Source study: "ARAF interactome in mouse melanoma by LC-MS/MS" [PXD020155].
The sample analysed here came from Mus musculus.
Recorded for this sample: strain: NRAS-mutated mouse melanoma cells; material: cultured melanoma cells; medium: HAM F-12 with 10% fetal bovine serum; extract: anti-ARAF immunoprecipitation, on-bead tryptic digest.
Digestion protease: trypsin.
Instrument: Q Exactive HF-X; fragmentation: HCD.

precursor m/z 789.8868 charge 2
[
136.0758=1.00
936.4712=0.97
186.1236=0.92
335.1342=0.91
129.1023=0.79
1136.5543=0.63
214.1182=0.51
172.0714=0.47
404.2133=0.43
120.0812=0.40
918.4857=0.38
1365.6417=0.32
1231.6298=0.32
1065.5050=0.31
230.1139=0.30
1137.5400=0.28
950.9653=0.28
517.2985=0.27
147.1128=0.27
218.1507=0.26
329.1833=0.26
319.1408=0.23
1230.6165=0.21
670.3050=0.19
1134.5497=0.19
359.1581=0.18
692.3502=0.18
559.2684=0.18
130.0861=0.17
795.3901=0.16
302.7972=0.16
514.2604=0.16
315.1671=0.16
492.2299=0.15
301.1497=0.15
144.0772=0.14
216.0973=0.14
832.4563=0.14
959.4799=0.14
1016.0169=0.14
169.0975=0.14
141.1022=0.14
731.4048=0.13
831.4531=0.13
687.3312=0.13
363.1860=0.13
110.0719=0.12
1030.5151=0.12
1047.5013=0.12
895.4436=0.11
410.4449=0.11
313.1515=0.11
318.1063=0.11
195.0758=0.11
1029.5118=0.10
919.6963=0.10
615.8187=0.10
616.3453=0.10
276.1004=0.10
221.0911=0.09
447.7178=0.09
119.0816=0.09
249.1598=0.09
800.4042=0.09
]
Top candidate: NVTQAEPFSLETDK
Probability: 99%
Also possible: n/a
Modifications: none; Calculated monoisotopic mass: 1577.7573 Da; Precursor mass error: +1.1 ppm; Intensity explained: 41%; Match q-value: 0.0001; Observed mass: 1577.759 Da
Matched peaks: Imm-F = 120.0812 | y1-H2O = 129.1023 | y1-NH3 = 130.0861 | y1 = 147.1128 | a2 = 186.1236 | b2 = 214.1182 | int. TQA = 301.1497 | b3 = 315.1671 | int. VTQ = 329.1833 | y3 = 363.1860 | y4 = 492.2299 | b5 = 514.2604 | y6 = 692.3502 | y8 = 936.4712 | y9-H2O = 1047.5013 | y9 = 1065.5050 | y10 = 1136.5543 | y12 = 1365.6417